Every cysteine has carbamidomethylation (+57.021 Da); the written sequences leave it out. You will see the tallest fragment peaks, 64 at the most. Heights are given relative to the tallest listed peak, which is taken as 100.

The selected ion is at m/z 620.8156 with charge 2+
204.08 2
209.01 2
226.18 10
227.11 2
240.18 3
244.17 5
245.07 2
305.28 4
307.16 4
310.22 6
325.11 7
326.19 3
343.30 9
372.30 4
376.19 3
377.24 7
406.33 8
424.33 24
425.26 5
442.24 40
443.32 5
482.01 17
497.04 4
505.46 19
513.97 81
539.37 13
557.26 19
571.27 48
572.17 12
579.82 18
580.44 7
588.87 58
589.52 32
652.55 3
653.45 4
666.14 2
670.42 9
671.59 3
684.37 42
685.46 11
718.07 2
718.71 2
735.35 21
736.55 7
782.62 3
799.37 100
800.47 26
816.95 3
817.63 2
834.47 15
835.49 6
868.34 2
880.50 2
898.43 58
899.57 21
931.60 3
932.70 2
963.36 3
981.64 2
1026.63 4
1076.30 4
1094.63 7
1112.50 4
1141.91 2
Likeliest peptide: VDKVN(deam)IM(ox)NYK [0.98]
Elemental formula: C54H89N13O18S | Calculated monoisotopic mass: 1239.6169 Da | Intensity explained: 65% | Bonds covered: 7 of 9 | Protein: Large ribosomal subunit protein uL23 (rplW, P42924) | Residues: 51-60 | Measured neutral mass: 1239.617 Da | Order not fixed by the main ion series: V1-D2, M7-N8
Assignments:
  310.22 y2
  343.30 b3
  406.33 y3-18
  424.33 y3 or b4-18
  442.24 b4
  443.32 b4 13C
  513.97 y8^2+
  539.37 b5-18
  557.26 b5
  571.27 y4
  572.17 y4 13C
  653.45 b6-17
  670.42 b6
  671.59 b6 13C
  684.37 y5
  685.46 y5 13C
  799.37 y6
  800.47 y6 13C
  898.43 y7
  899.57 y7 13C
  931.60 b8
  932.70 b8 13C
  1026.63 y8
  1094.63 b9

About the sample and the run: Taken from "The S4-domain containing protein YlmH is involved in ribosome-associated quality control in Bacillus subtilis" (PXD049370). Sample from Bacillus subtilis subsp. subtilis str. 168. The study looks for new ribosome rescue factors in Bacillus subtilis and identifies YlmH as a ribosome-associated quality control factor. Proteomics of anti-FLAG pull-downs (YlmH-FLAG, other tagged proteins and an untagged control) confirmed that YlmH co-purifies with 50S ribosomal subunit proteins. Sample details: strain: 168; material: cells; medium: LB; extract: anti-FLAG affinity pull-down, in-gel tryptic digest. Proteolysis was carried out with trypsin. Which instrument? Q Exactive Plus. MS2 resolution: low (0.5 m/z tolerance).